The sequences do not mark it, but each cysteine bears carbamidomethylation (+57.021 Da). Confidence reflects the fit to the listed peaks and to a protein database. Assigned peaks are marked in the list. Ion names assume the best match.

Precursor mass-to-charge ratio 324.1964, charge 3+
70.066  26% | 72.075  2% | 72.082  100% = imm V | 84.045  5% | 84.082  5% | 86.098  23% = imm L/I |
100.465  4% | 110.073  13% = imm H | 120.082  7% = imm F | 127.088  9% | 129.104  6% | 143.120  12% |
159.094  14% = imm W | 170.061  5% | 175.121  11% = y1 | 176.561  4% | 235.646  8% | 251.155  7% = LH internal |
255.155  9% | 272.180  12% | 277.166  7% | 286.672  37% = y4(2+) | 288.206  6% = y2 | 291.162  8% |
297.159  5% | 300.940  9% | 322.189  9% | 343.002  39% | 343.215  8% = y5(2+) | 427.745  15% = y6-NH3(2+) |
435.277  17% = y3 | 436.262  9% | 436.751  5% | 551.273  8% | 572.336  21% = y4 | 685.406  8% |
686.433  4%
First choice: VWLHFIR
Confidence: firm
Modifications: none; Chemical formula: C49H71N13O8; Monoisotopic mass: 969.5549 Da; Error: +12.9 ppm; Explained intensity: 56%; Backbone bonds with an ion: 5 of 6; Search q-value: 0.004; Protein's organism: Homo sapiens; Residues the ladder does not order: V1-W2

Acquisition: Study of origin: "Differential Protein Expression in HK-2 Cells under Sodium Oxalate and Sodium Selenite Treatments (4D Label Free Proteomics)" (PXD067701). This sample is of Homo sapiens origin. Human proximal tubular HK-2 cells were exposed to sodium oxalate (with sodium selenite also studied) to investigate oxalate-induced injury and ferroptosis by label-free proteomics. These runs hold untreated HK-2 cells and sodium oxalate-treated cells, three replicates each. For digestion, trypsin was used. Acquired on Q Exactive with HCD.